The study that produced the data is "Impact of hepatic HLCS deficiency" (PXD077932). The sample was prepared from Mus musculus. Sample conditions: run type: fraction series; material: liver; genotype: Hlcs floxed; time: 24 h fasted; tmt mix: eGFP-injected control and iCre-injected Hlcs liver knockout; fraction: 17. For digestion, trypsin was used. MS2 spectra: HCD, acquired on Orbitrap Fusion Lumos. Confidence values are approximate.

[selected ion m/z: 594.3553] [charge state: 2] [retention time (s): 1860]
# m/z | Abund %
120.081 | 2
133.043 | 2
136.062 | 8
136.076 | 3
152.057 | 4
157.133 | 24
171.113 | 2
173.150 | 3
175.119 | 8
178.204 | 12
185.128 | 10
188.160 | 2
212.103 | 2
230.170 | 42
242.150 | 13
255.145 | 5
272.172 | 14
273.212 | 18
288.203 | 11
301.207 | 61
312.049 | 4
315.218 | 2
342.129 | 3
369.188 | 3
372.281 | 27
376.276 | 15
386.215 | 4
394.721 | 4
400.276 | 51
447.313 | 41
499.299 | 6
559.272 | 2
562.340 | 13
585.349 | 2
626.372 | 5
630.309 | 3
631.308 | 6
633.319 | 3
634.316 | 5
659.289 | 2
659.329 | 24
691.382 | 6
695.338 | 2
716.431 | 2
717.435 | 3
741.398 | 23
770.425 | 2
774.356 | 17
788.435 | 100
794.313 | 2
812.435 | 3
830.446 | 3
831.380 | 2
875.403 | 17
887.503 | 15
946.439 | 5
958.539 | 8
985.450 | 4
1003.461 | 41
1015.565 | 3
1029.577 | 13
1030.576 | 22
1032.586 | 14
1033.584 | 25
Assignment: [+229.1629]-AVPEDAK[+229.1629] (99%)
Formula: C47[13C]8H92N10[15N]2O16
Monoisotopic mass: 1186.6963 Da
Intensity explained: 54%
Bonds covered: 6 of 6
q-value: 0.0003
Protein: Breast cancer anti-estrogen resistance protein 1 (Bcar1, Q61140)
Taxon: Mus musculus
Order not fixed by the main ion series: none
Fragment annotation:
ion	m/z
whole tag	230.17
a1	273.21
b1	301.21
internal PED	342.13
a2	372.28
y1	376.28
y5 2+	394.72
b2	400.28
y2	447.31
y3	562.34
p-H2O 2+	585.35
b4	626.37
y4	691.38
b5	741.40
y5-H2O	770.43
y5	788.44
b6	812.44
y6	887.50